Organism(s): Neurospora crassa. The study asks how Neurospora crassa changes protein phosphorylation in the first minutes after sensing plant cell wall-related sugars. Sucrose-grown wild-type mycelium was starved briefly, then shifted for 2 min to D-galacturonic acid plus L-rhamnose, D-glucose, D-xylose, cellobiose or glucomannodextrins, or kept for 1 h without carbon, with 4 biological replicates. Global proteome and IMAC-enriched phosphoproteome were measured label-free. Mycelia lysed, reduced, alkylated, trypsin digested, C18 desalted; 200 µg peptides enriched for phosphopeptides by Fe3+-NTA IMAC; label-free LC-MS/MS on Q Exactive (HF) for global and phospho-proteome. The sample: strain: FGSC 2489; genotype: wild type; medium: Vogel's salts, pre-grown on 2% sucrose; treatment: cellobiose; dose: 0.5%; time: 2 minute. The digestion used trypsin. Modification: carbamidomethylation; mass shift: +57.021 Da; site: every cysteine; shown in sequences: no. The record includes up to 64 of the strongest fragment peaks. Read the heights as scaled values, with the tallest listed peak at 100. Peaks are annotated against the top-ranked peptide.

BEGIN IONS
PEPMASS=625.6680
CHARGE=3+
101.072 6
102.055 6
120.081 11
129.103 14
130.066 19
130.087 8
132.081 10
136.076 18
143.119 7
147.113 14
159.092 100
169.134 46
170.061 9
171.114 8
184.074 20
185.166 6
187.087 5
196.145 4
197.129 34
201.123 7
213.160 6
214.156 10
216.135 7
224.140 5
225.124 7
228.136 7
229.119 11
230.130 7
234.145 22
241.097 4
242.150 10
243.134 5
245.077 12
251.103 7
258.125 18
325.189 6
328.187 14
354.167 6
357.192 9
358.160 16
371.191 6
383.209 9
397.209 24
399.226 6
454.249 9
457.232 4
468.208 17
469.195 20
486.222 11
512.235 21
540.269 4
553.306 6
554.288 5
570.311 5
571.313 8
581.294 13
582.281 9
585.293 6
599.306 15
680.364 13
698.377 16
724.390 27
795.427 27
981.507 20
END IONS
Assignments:
101.072	a1
102.055	E immonium
129.103	y1-H2O
130.087	y1-NH3
136.076	Y immonium
143.119	AV-CO internal
147.113	y1
159.092	W immonium
169.134	VP-CO internal
171.114	AV internal
185.166	LV-CO internal
197.129	VP internal
201.123	DL-CO internal
213.160	LV internal
214.156	a2
216.135	y2-H2O
224.140	b2-H2O
225.124	b2-NH3
229.119	DL internal
230.130	WA-CO internal
234.145	y2
242.150	b2
243.134	LE internal
245.077	ED internal
251.103	YS internal
258.125	WA internal
328.187	DLV internal
354.167	b3-NH3
357.192	VWA internal
358.160	LED internal
371.191	b3
383.209	PVW internal
397.209	y3
399.226	AVLD internal
454.249	PVWA internal
457.232	EDLV internal
468.208	b4-H2O
469.195	b4-NH3
486.222	b4
512.235	y4
571.313	a5
581.294	b5-H2O
582.281	b5-NH3
599.306	b5
680.364	b6-H2O
698.377	b6
724.390	y6
795.427	b7
981.507	y8
Shortlist:
#1 QLEDLVPVWAVLDYSK 99%
PTMs: none
Elemental formula: C88H135N19O26
Calculated monoisotopic mass: 1873.9826 Da
Intensity explained: 86%
Bond coverage: 12 of 15
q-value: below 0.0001
Protein: Acetolactate synthase small subunit (ilv-4, Q1K5I3)
Location: 154-169
Taxon: Neurospora crassa
Order taken from the database: Q1-L2, W9-A10, V11-L12